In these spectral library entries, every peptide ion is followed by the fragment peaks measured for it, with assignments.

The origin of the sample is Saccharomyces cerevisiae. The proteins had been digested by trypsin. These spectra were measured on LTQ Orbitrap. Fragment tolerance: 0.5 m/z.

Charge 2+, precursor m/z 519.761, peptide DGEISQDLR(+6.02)
(175.21,4)
(243.16,6)
(276.23,12) "y2-18"
(284.01,7) "b3-18"
(294.20,10) "y2"
(302.06,27) "b3"
(361.17,8)
(387.23,8) "a4"
(397.53,11)
(398.43,3)
(409.37,10) "y3"
(415.06,26) "b4"
(433.70,4) "y7^2"
(447.24,4)
(475.12,4)
(483.10,4)
(484.18,11) "b5-18"
(495.50,3)
(496.93,4)
(497.98,4)
(501.17,15)
(502.14,41) "b5"
(503.29,3) "b5 13C"
(507.26,6)
(508.14,5)
(509.68,11)
(510.64,65) "precursor-18^2"
(511.64,6)
(513.36,5)
(537.27,13) "y4"
(624.33,100) "y5"
(625.38,5) "y5 13C"
(675.35,6)
(676.34,4)
(736.51,4)
(737.43,52) "y6"
(738.51,4) "y6 13C"
(745.49,5)
(824.34,5)
(864.43,5)
Certainty: 99%

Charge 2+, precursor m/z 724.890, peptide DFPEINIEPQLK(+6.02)
(490.48,2)
(491.41,17) "y4"
(523.34,2)
(541.39,3)
(542.33,2)
(551.25,2)
(584.79,3)
(593.83,100) "y10^2"
(594.52,2)
(602.34,10) "b5"
(610.73,3)
(619.63,3)
(620.39,11) "y5"
(642.26,4)
(643.17,4)
(667.39,4) "y11^2"
(696.23,2)
(706.32,5)
(707.21,6)
(712.24,2)
(714.98,3)
(715.89,6) "precursor-18^2"
(805.13,9)
(806.06,3)
(811.32,2)
(812.26,4)
(829.52,11) "b7 or y7-18"
(847.53,14) "y7"
(860.65,3)
(907.42,2)
(940.66,2)
(941.47,3) "b8-17"
(957.79,2)
(958.49,21) "b8"
(959.45,3) "b8 13C"
(960.56,4) "y8"
(1036.51,2)
(1107.61,7)
(1144.44,2)
(1186.66,5) "y10"
Certainty: 99%